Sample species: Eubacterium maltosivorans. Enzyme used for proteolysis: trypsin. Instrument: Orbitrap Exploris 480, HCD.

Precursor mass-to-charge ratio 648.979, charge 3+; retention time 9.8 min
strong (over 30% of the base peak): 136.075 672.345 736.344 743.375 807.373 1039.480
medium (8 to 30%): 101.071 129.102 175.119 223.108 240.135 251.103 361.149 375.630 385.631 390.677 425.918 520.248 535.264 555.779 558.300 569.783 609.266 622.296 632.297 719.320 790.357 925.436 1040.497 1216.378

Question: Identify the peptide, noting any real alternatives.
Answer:
- YSQKPTYGNVANSM[Oxidation]NVR (99%)

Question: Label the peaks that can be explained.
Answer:
- 101.071: Imm-Q
- 136.075: Imm-Y
- 175.119: y1
- 223.108: a2
- 251.103: b2
- 361.149: b3-18
- 520.248: b9(2+)
- 535.264: y4
- 558.300: y5-64
- 569.783: b10(2+)
- 622.296: y5
- 672.345: y6-64
- 719.320: y6-17
- 736.344: y6
- 743.375: y7-64
- 790.357: y7-17
- 807.373: y7
- 925.436: b8
- 1039.480: b9

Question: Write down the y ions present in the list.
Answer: y1, y4, y5, y6 and y7.

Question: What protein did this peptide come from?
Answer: Trimethylamine methyltransferase (CPZ25_013865, A0A4P9C9U6), residues 161 to 177.

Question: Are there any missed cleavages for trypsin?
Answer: Zero missed sites.